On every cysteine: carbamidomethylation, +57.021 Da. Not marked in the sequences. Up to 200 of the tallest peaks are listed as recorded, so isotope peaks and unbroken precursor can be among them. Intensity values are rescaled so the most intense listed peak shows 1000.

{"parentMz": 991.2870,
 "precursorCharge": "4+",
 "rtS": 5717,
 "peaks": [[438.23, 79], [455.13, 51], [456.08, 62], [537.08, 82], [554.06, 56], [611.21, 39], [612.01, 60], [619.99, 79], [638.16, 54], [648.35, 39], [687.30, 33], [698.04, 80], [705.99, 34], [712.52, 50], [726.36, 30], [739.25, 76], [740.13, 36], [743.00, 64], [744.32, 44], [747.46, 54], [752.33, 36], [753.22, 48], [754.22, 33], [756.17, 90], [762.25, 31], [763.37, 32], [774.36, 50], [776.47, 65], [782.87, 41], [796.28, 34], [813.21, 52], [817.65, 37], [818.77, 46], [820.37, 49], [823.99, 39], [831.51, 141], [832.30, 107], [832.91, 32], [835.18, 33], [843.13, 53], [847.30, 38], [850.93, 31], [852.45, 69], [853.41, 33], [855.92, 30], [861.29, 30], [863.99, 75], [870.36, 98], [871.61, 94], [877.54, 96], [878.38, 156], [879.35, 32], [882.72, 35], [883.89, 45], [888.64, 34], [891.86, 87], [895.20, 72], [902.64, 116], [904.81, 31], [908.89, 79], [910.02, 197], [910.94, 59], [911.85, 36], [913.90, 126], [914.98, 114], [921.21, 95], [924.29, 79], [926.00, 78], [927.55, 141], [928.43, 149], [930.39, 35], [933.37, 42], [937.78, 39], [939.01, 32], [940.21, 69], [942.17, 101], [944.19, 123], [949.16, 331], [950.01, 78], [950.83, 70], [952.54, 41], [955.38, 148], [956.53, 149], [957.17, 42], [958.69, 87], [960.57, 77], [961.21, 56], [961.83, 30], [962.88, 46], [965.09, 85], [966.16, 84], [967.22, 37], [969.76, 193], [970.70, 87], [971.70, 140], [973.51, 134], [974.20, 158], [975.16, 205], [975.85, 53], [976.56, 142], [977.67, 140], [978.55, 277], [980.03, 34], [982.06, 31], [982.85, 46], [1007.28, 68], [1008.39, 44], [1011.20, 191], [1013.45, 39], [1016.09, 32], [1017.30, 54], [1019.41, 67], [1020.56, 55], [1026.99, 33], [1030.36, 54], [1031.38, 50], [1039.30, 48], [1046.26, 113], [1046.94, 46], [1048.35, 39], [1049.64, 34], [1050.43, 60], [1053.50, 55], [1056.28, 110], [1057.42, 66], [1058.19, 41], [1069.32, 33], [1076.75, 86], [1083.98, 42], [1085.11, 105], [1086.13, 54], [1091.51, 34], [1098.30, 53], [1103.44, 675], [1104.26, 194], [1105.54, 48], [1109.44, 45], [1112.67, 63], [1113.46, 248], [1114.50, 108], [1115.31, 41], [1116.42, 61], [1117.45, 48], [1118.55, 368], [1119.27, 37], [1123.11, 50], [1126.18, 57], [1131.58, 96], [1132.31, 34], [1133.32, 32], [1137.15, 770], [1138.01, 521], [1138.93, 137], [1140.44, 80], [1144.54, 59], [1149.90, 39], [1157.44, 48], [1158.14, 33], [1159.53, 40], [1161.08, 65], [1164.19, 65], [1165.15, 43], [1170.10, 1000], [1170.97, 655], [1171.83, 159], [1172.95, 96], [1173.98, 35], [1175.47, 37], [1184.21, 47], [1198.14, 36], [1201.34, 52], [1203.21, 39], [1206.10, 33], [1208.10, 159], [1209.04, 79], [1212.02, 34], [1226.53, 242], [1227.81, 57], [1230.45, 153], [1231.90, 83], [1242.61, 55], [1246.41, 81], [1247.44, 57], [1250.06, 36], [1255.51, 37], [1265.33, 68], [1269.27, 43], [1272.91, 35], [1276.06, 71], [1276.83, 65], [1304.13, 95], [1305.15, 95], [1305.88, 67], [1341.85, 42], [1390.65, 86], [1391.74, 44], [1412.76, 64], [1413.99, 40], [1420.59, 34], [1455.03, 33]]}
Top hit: AVGNIVTGDDIQTQVILNCSALQSLLHLLSSPKESIK [very likely, 90%]
Modifications: only the fixed ones | Theoretical neutral mass: 3961.1194 Da | Error: -0.1 ppm | Bonds covered: 8 of 36 | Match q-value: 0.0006
Marked peaks: 976.56 y18²⁺; 1056.28 y19²⁺; 1076.75 b21-H2O²⁺; 1103.44 y30³⁺; 1113.46 y20²⁺; 1137.15 y31³⁺; 1170.10 y21²⁺ or y32³⁺; 1226.53 y22²⁺; 1390.65 y25²⁺; 1412.76 b14

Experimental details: Cleavage enzyme: trypsin. Method used for fragmentation: CID. Fragment m/z values are accurate only to about 0.5.